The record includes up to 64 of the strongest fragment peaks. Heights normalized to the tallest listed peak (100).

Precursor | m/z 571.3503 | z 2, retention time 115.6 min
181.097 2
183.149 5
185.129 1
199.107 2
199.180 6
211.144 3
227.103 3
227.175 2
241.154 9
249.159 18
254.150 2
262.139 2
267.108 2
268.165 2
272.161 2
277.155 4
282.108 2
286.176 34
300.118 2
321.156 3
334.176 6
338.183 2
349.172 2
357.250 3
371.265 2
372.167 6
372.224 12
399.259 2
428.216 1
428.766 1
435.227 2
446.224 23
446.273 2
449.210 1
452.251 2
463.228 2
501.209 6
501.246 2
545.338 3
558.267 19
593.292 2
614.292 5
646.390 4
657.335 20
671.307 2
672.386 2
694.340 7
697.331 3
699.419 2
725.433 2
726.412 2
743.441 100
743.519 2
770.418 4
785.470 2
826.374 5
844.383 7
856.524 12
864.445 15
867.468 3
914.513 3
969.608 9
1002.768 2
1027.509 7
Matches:
1. TALLPTVTAVR [very high]
Theoretical neutral mass: 1140.6867 Da | Explained intensity: 50% | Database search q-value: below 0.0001 | Order not fixed by the main ion series: T1-A2, T8-R11
Fragment annotation: 181.097 -> int PT-H2O, 183.149 -> int LP-CO, 185.129 -> int AL, 199.107 -> int PT, 199.180 -> int LL-CO, 211.144 -> int LP, 227.175 -> int LL, 254.150 -> int VTA-H2O, 268.165 -> b3-H2O, 272.161 -> int VTA, 286.176 -> b3, 371.265 -> a4, 372.224 -> y7^2, 399.259 -> b4, 428.766 -> y8^2, 446.273 -> y4, 545.338 -> y5, 646.390 -> y6, 725.433 -> y7-H2O, 726.412 -> y7-NH3, 743.441 -> y7, 856.524 -> y8, 969.608 -> y9
Likely co-fragmented peptide: AYHELTEPLVGYYR, charge 3, m/z 570.95; its peaks: 338.183 -> y2, 372.167 -> b3, 501.209 -> b4, 501.246 -> y3, 558.267 -> y4, 614.292 -> b5, 657.335 -> y5, 770.418 -> y6, 844.383 -> b7, 867.468 -> y7

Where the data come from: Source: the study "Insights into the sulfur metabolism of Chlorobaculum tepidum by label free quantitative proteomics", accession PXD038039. The sample was prepared from Chlorobaculum tepidum TLS. The sample: material: whole cell lysate; time: 40 hours post incubation. Digest: trypsin. Peptide fragmentation: HCD.